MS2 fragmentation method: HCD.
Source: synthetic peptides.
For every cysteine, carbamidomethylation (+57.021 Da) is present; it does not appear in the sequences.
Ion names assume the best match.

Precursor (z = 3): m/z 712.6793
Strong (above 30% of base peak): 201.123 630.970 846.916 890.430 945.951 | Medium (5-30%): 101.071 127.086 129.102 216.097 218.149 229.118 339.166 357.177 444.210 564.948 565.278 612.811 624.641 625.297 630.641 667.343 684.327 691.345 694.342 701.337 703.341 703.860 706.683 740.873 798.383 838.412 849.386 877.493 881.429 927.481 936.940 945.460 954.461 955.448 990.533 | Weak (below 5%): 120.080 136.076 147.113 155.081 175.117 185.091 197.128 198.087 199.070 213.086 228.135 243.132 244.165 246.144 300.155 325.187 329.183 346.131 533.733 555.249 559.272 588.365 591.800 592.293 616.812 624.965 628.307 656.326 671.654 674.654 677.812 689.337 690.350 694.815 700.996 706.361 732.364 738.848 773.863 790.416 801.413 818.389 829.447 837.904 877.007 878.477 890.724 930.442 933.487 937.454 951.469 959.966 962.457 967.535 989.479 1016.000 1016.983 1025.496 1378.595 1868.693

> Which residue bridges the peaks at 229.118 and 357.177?
Spacing 128.059 -> glutamine (Q), residue mass 128.059.

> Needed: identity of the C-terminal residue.
Residue: lysine (K).

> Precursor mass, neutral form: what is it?
2135.016 Da, calculated as (m/z − 1.00728) × 3.

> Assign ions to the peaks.
y1 147.113 | y2 218.149 | y5 588.365 | y8 927.481 | y11++ 616.812 | y12++ 667.343 | y13++ 740.873 | y14++ 798.383 | y15++ 846.916 | y16++ 890.430 | y17++ 954.461 | b2 229.118 | b3 357.177 | b4 444.210 | y1-H2O 129.102 | y13-NH3++ 732.364 | y15-H2O++ 837.904 | y15-NH3++ 838.412 | y16-H2O++ 881.429 | y17-H2O++ 945.460 | y17-NH3++ 945.951 | b3-H2O 339.166 | a2 201.123 | a3 329.183 | p-H2O+++ 706.683 | SP internal 185.091 | QS-H2O internal 198.087 | PD internal 213.086 | QS internal 216.097 | IE internal 243.132 | imm. Q 101.071 | imm. F 120.080

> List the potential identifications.
DLQSPDFTTGFHSDKIEAK (prob. 99%)

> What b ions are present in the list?
b2, b3 and b4.

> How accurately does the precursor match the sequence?
The calculated value is m/z 712.6796, and the resulting error is -0.5 ppm.